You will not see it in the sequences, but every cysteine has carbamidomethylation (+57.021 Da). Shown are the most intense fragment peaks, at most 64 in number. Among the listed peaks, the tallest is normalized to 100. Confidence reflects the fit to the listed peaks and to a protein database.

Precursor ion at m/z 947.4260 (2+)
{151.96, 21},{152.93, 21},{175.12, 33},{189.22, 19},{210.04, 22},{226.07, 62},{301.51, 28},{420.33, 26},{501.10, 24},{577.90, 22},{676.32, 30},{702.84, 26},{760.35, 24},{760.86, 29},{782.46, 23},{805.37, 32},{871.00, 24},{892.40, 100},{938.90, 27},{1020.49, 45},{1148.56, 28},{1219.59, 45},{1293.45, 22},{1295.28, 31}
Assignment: TGTDDGQAQKSEETAAER (0.99)
Precursor mass error: +1.4 ppm; Matched intensity: 55%; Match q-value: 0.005
Peak identities: 175.12: y1 +R, 676.32: y6, 805.37: y7 +E, 892.40: y8 +S, 1020.49: y9 +K, 1148.56: y10 +Q, 1219.59: y11 +A, 702.84: y13 2+ +GQ, 760.35: y14 2+ +D, 938.90: prec-NH3 2+, 760.86: y14 2+ isotope

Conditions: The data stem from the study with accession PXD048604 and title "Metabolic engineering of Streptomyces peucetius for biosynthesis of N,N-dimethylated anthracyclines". This sample is of Streptomyces peucetius subsp. caesius origin. Proteins were subjected to digestion with trypsin. Run on Q Exactive HF, fragmented with HCD.